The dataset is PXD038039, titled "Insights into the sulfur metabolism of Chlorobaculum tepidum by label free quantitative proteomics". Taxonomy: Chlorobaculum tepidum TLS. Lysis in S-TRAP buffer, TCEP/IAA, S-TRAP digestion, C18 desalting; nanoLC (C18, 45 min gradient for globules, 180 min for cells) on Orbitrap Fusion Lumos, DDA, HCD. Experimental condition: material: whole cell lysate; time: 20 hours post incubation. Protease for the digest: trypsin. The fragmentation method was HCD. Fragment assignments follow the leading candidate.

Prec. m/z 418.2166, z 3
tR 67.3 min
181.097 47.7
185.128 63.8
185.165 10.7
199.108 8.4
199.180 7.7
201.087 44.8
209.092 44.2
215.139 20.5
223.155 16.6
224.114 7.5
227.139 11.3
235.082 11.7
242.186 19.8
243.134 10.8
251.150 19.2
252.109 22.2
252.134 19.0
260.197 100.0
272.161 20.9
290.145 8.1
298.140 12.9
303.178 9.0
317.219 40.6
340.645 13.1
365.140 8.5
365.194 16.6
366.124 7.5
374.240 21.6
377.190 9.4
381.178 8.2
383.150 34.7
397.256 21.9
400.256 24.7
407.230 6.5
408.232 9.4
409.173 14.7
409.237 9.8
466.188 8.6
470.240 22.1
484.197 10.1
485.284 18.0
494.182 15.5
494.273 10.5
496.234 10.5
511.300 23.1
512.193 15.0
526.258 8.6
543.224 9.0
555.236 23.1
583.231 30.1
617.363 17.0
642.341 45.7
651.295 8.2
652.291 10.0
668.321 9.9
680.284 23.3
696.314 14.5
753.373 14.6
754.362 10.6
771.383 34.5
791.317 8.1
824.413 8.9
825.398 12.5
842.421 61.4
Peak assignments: y2 at 260.197, y3 at 397.256, y4 at 511.300, y5 at 642.341, y6 at 771.383, y7 at 842.421, y8++ at 470.240, b2 at 185.128, y2-H2O at 242.186, y4-NH3 at 494.273, y6-H2O at 753.373, y6-NH3 at 754.362, y6-H2O++ at 377.190, y7-H2O at 824.413, y7-NH3 at 825.398, EPA internal at 298.140, NHI internal at 365.194, MNH internal at 383.150, MNHI internal at 496.234, EMNH internal at 512.193, PAEMN internal at 543.224, PAEMNH internal at 680.284
Shortlist:
- AIEPAEMNHIK | 99%
Modifications: none
Formula: C54H89N15O17S
Error: -0.1 ppm
Intensity explained: 46%
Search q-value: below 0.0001
Source protein: magnesium chelatase (CT1955, H2VFJ5)
Position in protein: 1027-1037
Species: Chlorobaculum tepidum